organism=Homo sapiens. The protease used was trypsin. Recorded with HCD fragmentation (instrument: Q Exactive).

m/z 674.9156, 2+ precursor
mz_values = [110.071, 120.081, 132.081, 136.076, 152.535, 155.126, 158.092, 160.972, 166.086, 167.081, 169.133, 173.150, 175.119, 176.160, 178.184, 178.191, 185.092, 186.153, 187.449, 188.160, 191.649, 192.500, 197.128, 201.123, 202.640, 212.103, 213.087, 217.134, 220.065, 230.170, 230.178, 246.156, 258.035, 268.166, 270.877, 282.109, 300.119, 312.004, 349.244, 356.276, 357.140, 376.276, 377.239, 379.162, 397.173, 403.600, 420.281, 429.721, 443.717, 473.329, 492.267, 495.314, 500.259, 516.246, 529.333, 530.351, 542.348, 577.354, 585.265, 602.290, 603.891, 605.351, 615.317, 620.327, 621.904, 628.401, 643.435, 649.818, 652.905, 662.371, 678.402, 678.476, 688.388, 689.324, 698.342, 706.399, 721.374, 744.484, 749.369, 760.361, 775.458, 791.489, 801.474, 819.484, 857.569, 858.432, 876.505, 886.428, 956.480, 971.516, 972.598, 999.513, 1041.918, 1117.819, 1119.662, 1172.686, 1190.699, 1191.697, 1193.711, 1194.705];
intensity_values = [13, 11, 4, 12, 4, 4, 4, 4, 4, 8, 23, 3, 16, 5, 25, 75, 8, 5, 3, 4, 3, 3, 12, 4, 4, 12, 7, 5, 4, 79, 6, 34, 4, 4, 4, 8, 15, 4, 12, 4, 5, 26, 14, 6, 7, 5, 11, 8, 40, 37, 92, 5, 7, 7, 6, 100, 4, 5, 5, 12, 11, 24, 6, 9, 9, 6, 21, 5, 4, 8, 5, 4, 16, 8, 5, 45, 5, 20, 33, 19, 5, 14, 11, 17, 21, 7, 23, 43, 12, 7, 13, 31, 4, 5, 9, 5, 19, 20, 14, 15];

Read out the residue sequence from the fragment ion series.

With a charge of 2+, the precursor at m/z 674.9156 amounts to 1347.817 Da as a neutral molecule.

y ladder (C-terminus first), start = water + proton (19.018):
y1 376.276: +357.258 = K(+229.16)
y2 473.329: +97.053 = P
y3 530.351: +57.022 = G
y4 643.435: +113.084 = L/I
y5 744.484: +101.049 = T
y6 857.569: +113.085 = L/I
y7 972.598: +115.029 = D
Delta mass, final y ion to intact peptide (MH+): 376.23 = F with the terminal +229.16

Reading from the N-terminal end, the b series starts at a proton (1.007):
b1 377.239: +376.232 = F with the terminal +229.16
b2 492.267: +115.028 = D
b3 605.351: +113.084 = L/I
b4 706.399: +101.048 = T
b5 819.484: +113.085 = L/I
b6 876.505: +57.021 = G
From the end of the b ladder to the whole peptide (MH+, less water): 454.31 = perhaps K(+229.16) + P (order unknown)

Matched peptide: (+229.16)-FDITIGPK(+229.16). Calculated mass: 1347.817 Da. Telling L from I takes more than these masses.

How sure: 0.99
Annotation:
120.08,imm. F
230.17,intact tag
268.17,int(IGP)
349.24,a1
376.28,y1
377.24,b1
420.28,y6-H2O 2+
473.33,y2
492.27,b2
530.35,y3
577.35,a3
605.35,b3
643.44,y4
678.40,a4
688.39,b4-H2O
706.40,b4
744.48,y5
791.49,a5
801.47,b5-H2O
819.48,b5
857.57,y6
876.51,b6
972.60,y7
Another precursor seems to contribute: (+229.16)-FNEEHIPDSPFVVPVASPSGDAR/4 at m/z 674.84, with y1 175.12, y2 246.16, y6 602.29, b3 620.33, y7 689.32, b4 749.37, y8 760.36, b5 886.43, y10 956.48, b6 999.51